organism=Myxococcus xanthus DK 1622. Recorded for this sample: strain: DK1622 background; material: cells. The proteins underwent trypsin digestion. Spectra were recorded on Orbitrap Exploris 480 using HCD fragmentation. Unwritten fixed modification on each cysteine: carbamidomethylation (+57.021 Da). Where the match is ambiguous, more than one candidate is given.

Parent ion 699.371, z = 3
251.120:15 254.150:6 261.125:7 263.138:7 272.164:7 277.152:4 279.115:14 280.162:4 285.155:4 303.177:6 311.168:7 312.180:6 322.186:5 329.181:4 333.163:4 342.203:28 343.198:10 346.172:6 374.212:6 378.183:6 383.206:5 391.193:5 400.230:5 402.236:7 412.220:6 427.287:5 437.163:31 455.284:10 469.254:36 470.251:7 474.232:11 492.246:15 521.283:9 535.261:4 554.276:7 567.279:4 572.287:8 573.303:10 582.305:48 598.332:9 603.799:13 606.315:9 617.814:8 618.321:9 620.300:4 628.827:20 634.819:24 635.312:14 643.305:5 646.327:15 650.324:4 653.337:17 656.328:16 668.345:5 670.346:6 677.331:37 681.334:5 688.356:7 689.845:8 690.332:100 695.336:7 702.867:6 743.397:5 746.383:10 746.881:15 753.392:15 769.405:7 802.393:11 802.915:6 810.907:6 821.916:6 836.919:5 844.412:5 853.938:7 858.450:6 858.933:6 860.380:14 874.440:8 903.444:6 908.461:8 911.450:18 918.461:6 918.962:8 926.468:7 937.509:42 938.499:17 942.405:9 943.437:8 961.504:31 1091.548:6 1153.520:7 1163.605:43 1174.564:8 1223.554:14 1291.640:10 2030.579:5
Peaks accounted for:
- 263.138: b_2
- 311.168: int(VQT-H2O)
- 312.180: y_2
- 322.186: int(ALH)
- 329.181: int(VQT)
- 343.198: int(TLGA)
- 391.193: b_3
- 412.220: y_7-NH3 2+
- 469.254: y_8 2+
- 474.232: b_4-H2O
- 492.246: b_4
- 573.303: b_5-H2O
- 582.305: y_10 2+
- 617.814: y_11 2+
- 618.321: y_11 2+ isotope
- 646.327: y_12 2+
- 656.328: y_5
- 702.867: y_13 2+
- 753.392: y_14 2+
- 769.405: y_6
- 937.509: y_8
- 961.504: b_18 2+
- 1163.605: y_10
- 1291.640: y_12
Best hit: YVQTVTLGAPEPAICALHR
Assignment confidence: confident, 99%
Backbone bonds with an ion: 13 of 18 | Protein's organism: Myxococcus xanthus | Neutral mass: 2095.091 Da